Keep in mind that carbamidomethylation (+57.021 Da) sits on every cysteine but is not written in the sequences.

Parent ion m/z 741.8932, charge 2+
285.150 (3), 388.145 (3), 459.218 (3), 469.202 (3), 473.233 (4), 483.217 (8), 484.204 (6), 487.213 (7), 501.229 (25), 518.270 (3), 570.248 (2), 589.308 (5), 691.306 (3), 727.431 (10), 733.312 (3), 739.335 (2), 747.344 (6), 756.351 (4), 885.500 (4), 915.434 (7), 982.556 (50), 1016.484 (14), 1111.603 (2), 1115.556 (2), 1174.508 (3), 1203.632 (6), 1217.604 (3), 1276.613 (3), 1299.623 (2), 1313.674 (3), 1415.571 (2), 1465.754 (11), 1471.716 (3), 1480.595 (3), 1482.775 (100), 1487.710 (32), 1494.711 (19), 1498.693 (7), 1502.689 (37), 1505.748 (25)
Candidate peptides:
1) LGNSEPSAPLAGLEK (90%)
Modified residues: none
Calculated monoisotopic mass: 1481.7726 Da
Precursor error: -0.5 ppm
Explained intensity: 50%
Bonds covered: 5 of 14
Source protein: Sal-like protein 1 (Sall1, Q9ER74)
Protein positions: 1283-1297
Organism: Mus musculus
Observed mass: 1481.772 Da
Order taken from the database: L1-N3, S7-A8, P9-K15
Matched peaks:
285.150 3 b3+
388.145 3 int GNSE
459.218 3 n/a
469.202 3 n/a
473.233 4 a5+
483.217 8 b5-H2O+
484.204 6 b5-NH3+
487.213 7 n/a
501.229 25 b5+
518.270 3 n/a
570.248 2 n/a
589.308 5 n/a
691.306 3 n/a
727.431 10 y7+
733.312 3 n/a
739.335 2 b8-NH3+
747.344 6 n/a
756.351 4 b8+
885.500 4 y9+
915.434 7 n/a
982.556 50 y10+
1016.484 14 n/a
1111.603 2 y11+
1115.556 2 n/a
1174.508 3 n/a
1203.632 6 n/a
1217.604 3 n/a
1276.613 3 n/a
1299.623 2 n/a
1313.674 3 n/a
1415.571 2 n/a
1465.754 11 n/a
1471.716 3 n/a
1480.595 3 n/a
1482.775 100 prec+
1487.710 32 n/a
1494.711 19 n/a
1498.693 7 n/a
1502.689 37 n/a
1505.748 25 n/a

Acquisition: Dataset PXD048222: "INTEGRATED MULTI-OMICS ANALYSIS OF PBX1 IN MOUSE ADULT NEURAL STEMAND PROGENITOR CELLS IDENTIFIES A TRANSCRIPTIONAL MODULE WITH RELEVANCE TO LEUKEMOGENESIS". Organism of origin: Mus musculus. Protease: trypsin. Measurements were performed with timsTOF Pro 2 as the instrument. Where isotope peaks gave a fragment's charge, it was converted to its singly charged m/z.